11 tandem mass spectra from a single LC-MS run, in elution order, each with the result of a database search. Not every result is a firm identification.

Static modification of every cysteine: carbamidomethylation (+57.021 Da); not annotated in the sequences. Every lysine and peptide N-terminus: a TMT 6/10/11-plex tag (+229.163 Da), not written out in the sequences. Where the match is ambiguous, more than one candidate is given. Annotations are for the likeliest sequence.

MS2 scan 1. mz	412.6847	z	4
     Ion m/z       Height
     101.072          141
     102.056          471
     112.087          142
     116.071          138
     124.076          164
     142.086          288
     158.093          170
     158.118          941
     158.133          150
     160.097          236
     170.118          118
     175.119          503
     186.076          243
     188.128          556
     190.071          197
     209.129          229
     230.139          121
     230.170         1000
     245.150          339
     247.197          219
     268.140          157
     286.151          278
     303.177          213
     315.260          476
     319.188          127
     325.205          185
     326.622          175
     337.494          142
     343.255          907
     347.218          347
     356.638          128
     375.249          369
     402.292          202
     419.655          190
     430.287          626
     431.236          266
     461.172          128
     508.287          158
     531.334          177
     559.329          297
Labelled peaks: 175.119 y1 | 303.177 y2 | 431.236 y3 | 356.638 y5++ | 343.255 b1 | 430.287 b2 | 559.329 b3 | 158.093 y1-NH3 | 286.151 y2-NH3 | 315.260 a1 | 402.292 a2 | 531.334 a3 | 101.072 imm(Q) | 102.056 imm(E) | 112.087 imm(R-NH3) | 230.170 cleaved tag
Peptide candidates:
1. LSEM[Oxidation]TEQDQQR with a calcium ion in place of two protons (+37.947 Da); the site is not settled | 0.90

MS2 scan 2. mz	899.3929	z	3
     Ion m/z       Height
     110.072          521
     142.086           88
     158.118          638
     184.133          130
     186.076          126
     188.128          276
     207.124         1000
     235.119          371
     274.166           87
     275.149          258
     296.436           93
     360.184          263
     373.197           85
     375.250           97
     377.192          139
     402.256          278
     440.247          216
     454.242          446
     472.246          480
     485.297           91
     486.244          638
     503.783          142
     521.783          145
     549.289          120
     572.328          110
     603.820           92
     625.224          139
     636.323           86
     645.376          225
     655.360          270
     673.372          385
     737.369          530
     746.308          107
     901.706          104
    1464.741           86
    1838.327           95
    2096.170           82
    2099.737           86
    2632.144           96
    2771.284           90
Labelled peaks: 402.256 b2 | 549.289 b3 | 636.323 b4 | 737.369 b5 | 486.244 b7++ | 673.372 b5-CH4SO | 110.072 imm(H)
Peptide candidates:
1. TAM[Oxidation]STPHVAEPAENEHDEQDEN | 0.60

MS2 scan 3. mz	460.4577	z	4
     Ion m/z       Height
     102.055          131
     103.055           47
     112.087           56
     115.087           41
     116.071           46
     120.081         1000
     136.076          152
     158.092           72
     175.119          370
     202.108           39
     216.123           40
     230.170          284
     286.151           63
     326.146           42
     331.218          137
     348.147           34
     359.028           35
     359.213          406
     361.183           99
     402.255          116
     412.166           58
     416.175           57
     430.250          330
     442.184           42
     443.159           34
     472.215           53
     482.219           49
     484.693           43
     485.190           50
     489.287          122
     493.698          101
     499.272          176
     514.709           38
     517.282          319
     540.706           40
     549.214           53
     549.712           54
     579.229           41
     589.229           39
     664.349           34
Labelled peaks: 175.119 y1 | 361.183 y3 | 442.184 y7++ | 359.213 b1 | 430.250 b2 | 517.282 b3 | 664.349 b4 | 158.092 y1-NH3 | 286.151 y2-H2O | 514.709 y8-H2O++ | 579.229 y9-H2O++ | 499.272 b3-H2O | 331.218 a1 | 402.255 a2 | 489.287 a3 | 102.055 imm(E) | 112.087 imm(R-NH3) | 120.081 imm(F) | 136.076 imm(Y) | 230.170 cleaved tag
Peptide candidates:
1. EASFEYLQNEGER with a calcium ion in place of two protons (+37.947 Da) (unlocalised) | 0.90

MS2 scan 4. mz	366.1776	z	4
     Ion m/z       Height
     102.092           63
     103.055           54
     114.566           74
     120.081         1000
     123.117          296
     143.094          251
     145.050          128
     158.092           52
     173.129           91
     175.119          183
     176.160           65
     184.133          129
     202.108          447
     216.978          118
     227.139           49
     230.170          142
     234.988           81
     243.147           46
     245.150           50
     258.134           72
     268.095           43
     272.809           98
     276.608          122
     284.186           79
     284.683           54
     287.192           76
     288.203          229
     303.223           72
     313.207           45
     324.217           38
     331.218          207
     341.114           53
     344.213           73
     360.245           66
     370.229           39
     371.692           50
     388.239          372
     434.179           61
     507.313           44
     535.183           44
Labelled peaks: 175.119 y1 | 288.203 y2 | 331.218 b1 | 388.239 b2 | 158.092 y1-NH3 | 370.229 b2-H2O | 303.223 a1 | 360.245 a2 | 507.313 a3 | 120.081 imm(F) | 230.170 cleaved tag
Peptide candidates:
1. TGFSLDNGDLR and a calcium ion in place of two protons (+37.947 Da), position not fixed by the fragments | 0.30

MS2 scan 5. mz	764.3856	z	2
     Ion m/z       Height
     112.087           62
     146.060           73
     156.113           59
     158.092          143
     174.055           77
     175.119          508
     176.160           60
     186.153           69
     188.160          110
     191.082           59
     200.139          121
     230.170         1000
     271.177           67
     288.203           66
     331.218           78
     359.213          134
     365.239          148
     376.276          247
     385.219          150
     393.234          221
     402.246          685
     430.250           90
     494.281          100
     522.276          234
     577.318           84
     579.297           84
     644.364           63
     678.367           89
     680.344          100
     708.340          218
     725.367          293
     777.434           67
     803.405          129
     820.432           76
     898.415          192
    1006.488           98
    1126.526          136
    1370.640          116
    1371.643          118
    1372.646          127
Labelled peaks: 175.119 y1 | 288.203 y2 | 402.246 y3 | 820.432 y6 | 1006.488 y8 | 393.234 b1 | 522.276 b2 | 579.297 b3 | 708.340 b4 | 898.415 b5 | 1126.526 b7 | 158.092 y1-NH3 | 271.177 y2-NH3 | 385.219 y3-NH3 | 803.405 y6-NH3 | 365.239 a1 | 494.281 a2 | 680.344 a4 | 112.087 imm(R-NH3) | 230.170 cleaved tag
Peptide candidates:
1. YEGEW[Trp->Kynurenin]LDNLR | 0.90
Formula: C65[13C]4H103N16[15N]O22
Mass error: -0.1 ppm
Order taken from the database: L6-D7

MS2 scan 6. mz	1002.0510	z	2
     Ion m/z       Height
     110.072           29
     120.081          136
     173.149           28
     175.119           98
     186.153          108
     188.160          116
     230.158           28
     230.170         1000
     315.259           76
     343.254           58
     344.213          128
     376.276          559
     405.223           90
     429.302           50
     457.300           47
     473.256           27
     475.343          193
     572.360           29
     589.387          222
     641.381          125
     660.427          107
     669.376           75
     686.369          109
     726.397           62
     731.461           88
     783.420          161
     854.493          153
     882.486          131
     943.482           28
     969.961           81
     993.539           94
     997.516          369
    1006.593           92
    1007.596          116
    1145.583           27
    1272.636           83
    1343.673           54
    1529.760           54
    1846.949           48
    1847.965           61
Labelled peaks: 376.276 y1 | 475.343 y2 | 589.387 y3 | 660.427 y4 | 731.461 y5 | 1006.593 y7 | 343.254 b1 | 669.376 b4 | 726.397 b5 | 783.420 b6 | 882.486 b7 | 997.516 b8 | 1272.636 b10 | 1343.673 b11 | 572.360 y3-NH3 | 315.259 a1 | 641.381 a4 | 854.493 a7 | 993.539 parent-NH3++ | 120.081 imm(F) | 230.170 cleaved tag | 1007.596 y7 isotope
Peptide candidates:
1. LD[Dehydrated]QTGGVDFQAANVK | 0.70
2. LDQT[Dehydrated]GGVDFQAANVK | 0.15

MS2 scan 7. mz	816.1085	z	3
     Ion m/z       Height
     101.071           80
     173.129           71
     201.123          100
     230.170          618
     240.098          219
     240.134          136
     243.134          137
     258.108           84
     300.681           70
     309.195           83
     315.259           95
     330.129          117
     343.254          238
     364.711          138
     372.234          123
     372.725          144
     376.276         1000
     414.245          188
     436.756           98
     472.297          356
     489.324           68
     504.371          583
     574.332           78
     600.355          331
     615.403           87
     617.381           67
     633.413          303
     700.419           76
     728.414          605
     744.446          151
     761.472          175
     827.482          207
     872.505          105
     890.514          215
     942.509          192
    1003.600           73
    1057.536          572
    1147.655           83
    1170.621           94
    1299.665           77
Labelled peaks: no ion series assigned
Peptide candidates: unidentified

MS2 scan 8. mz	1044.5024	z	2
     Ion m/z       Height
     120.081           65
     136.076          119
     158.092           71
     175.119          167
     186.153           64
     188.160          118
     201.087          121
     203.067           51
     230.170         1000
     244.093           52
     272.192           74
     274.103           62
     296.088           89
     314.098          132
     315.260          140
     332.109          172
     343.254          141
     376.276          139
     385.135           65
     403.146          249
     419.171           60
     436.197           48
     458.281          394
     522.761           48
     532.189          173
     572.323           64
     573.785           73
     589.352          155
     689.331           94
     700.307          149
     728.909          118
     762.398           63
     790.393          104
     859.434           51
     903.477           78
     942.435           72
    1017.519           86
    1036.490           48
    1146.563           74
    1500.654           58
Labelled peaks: 175.119 y1 | 436.197 y3 | 700.307 y5 | 942.435 y7 | 343.254 b1 | 458.281 b2 | 572.323 b3 | 790.393 b4 | 903.477 b5 | 1017.519 b6 | 1146.563 b7 | 158.092 y1-NH3 | 419.171 y3-NH3 | 315.260 a1 | 762.398 a4 | 136.076 imm(Y) | 230.170 cleaved tag
Peptide candidates:
1. LDNW[Dioxidation]LNELETYCTR | 0.90
Formula: C87[13C]4H139N22[15N]O31S
Mass error: +3.3 ppm
Order taken from the database: L8-E9, T10-Y11, C12-T13

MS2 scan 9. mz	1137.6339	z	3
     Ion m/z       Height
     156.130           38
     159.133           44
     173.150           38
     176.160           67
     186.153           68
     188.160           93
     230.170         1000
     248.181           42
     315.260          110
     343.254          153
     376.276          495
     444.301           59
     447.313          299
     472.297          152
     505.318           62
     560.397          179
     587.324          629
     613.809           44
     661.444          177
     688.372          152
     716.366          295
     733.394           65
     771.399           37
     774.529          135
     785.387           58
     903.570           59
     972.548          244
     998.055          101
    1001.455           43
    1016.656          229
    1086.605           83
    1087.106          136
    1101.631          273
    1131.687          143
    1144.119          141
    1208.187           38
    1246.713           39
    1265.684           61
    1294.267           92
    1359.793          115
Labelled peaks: 376.276 y1 | 447.313 y2 | 560.397 y3 | 661.444 y4 | 774.529 y5 | 903.570 y6 | 1016.656 y7 | 1131.687 y8 | 1246.713 y9 | 1359.793 y10 | 343.254 b1 | 472.297 b2 | 587.324 b3 | 716.366 b4 | 315.260 a1 | 444.301 a2 | 688.372 a4 | 230.170 cleaved tag
Peptide candidates:
1. LEDECTELKKDIDDLELTLAK isolated at M+3 | 0.90
Formula: C138[13C]16H259N29[15N]4O49S
Order taken from the database: C5-D11

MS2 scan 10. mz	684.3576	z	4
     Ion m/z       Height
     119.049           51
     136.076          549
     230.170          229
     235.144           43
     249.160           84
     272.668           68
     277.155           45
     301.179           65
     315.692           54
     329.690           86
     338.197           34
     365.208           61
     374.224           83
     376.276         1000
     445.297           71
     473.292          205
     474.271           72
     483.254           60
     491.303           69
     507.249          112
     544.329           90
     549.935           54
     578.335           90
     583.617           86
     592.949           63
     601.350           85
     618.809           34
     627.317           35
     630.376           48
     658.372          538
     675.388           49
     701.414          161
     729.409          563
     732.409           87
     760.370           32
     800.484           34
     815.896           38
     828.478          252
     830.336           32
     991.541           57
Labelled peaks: 376.276 y1 | 491.303 y2 | 578.335 y3 | 675.388 y4 | 338.197 y4++ | 732.409 y5 | 815.896 y12++ | 374.224 b2 | 473.292 b3 | 544.329 b4 | 601.350 b5 | 658.372 b6 | 729.409 b7 | 828.478 b8 | 991.541 b9 | 474.271 y2-NH3 | 445.297 a3 | 630.376 a6 | 701.414 a7 | 800.484 a8 | 249.160 YL-CO internal | 277.155 YL internal | 136.076 imm(Y) | 230.170 cleaved tag
Peptide candidates:
1. GSVAGGAVYLVYDQELLGPSDK plus a calcium ion in place of two protons (+37.947 Da), site not determined | 0.90

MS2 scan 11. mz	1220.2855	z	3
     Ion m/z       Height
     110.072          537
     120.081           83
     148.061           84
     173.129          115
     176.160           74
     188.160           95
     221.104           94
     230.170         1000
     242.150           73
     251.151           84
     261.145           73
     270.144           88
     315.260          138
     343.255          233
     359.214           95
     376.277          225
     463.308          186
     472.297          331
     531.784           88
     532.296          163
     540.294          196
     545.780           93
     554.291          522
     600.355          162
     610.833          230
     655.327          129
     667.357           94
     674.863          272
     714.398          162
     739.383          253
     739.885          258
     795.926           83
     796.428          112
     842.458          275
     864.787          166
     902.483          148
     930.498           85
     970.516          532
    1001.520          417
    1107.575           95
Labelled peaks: 148.061 y1 | 261.145 y2 | 343.255 b1 | 472.297 b2 | 600.355 b3 | 714.398 b4 | 842.458 b5 | 970.516 b6 | 1107.575 b7 | 554.291 b7++ | 610.833 b8++ | 674.863 b9++ | 739.383 b10++ | 795.926 b11++ | 545.780 b7-NH3++ | 315.260 a1 | 242.150 LQ internal | 251.151 HL internal | 110.072 imm(H) | 230.170 cleaved tag | 739.885 b10++ isotope | 796.428 b11++ isotope
Peptide candidates:
1. LEQNQQHLQELQQEKEELM[Oxidation]EELSSLE isolated at M+2 | 0.98
Formula: C149[13C]8H256N38[15N]2O57S
Order taken from the database: Q12-S24

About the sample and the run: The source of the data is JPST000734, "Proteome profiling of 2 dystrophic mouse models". The origin of the sample is Mus musculus. Conditions of this sample: strain: C57BL/6 background; material: tibialis anterior muscle; health: mixed: healthy and Duchenne muscular dystrophy models; time: 16 weeks of age; multiplexed genotypes: wild type, mdx, mdx52 (3 mice each); fraction: IEF fraction 23. For digestion, trypsin was used. Tandem mass spectra were obtained on Q Exactive by means of HCD fragmentation.